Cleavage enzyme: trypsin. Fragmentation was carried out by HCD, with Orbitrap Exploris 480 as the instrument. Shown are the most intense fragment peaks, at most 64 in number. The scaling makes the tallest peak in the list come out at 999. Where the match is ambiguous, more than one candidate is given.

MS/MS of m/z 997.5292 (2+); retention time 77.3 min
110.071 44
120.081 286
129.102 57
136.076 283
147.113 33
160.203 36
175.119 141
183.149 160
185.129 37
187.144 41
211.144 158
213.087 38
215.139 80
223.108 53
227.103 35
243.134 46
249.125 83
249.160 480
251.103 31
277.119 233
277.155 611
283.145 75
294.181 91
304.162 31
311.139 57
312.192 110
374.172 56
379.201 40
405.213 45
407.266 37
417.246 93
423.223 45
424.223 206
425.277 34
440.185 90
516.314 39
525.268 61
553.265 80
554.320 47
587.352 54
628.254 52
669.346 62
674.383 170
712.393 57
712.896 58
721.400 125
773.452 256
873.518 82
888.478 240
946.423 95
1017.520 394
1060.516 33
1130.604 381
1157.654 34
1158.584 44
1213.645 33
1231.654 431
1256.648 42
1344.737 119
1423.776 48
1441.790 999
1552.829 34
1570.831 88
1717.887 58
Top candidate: LYFEPLTLEDVSAVLER [0.99]
Error: +1.5 ppm; Bond coverage: 15 of 16; Order not fixed by the main ion series: L1-Y2
Labelled peaks:
m/z 175.119: y1
m/z 304.162: y2
m/z 417.246: y3
m/z 516.314: y4
m/z 587.352: y5
m/z 674.383: y6
m/z 773.452: y7
m/z 888.478: y8
m/z 1017.520: y9
m/z 1130.604: y10
m/z 1231.654: y11
m/z 1344.737: y12
m/z 1441.790: y13
m/z 721.400: y13²⁺
m/z 1570.831: y14
m/z 1717.887: y15
m/z 277.155: b2
m/z 424.223: b3
m/z 553.265: b4
m/z 1213.645: y11-H2O
m/z 1423.776: y13-H2O
m/z 712.393: y13-H2O²⁺
m/z 1552.829: y14-H2O
m/z 249.160: a2
m/z 525.268: a4
m/z 183.149: int(PL-CO)
m/z 187.144: int(LT-CO)
m/z 211.144: int(PL)
m/z 215.139: int(LT)
m/z 227.103: int(EP)
m/z 243.134: int(LE)
m/z 249.125: int(FE-CO)
m/z 277.119: int(FE)
m/z 283.145: int(YF-CO)
m/z 294.181: int(PLT-H2O)
m/z 311.139: int(YF)
m/z 312.192: int(PLT)
m/z 374.172: int(FEP)
m/z 425.277: int(PLTL)
m/z 440.185: int(YFE)
m/z 554.320: int(PLTLE)
m/z 669.346: int(PLTLED)
m/z 120.081: Imm-F
m/z 136.076: Imm-Y
m/z 712.896: y13-H2O²⁺+i